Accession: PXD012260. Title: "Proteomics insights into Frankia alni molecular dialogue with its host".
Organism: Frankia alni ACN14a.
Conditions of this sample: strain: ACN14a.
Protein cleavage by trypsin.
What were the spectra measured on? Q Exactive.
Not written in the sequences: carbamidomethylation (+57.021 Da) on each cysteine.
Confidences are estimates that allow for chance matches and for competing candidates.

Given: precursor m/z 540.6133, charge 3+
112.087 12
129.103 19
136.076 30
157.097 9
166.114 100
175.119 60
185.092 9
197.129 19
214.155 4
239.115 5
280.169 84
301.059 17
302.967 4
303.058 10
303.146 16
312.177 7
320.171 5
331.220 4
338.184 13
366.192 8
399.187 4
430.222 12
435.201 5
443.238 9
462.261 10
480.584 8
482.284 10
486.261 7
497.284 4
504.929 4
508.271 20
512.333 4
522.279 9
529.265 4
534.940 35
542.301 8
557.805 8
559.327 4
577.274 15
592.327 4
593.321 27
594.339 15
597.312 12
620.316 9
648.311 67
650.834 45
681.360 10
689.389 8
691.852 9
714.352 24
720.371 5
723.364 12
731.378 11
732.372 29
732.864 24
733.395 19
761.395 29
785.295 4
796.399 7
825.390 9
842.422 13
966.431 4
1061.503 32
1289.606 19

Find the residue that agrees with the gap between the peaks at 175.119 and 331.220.
The peaks are 156.101 apart, matching arginine (R) with residue mass 156.101.

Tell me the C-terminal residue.
That is arginine (R).

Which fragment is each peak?
175.119 y1 +R, 331.220 y2 +R, 166.114 y2++, 559.327 y4 +VE, 280.169 y4++, 731.378 y6 +GD, 366.192 y6++, 430.222 y7++ +Q, 522.279 y9++ +AL, 557.805 y10++ +A, 593.321 y11++ +A, 650.834 y12++ +D, 486.261 y13+++ +R, 320.171 b2 +YR, 435.201 b3 +D, 577.274 b5 +AA, 648.311 b6 +A, 761.395 b7 +L, 1061.503 b10 +QGD, 1289.606 b12 +VE, 723.364 b13++ +R, 443.238 y3-NH3, 542.301 y4-NH3, 714.352 y6-NH3, 720.371 y13-NH3++, 303.146 b2-NH3, 620.316 a6, 733.395 a7, 534.940 prec-NH3+++, 112.087 Imm-R-NH3, 136.076 Imm-Y

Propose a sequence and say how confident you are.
{"YRDAAALQGDVERR": "near certain"}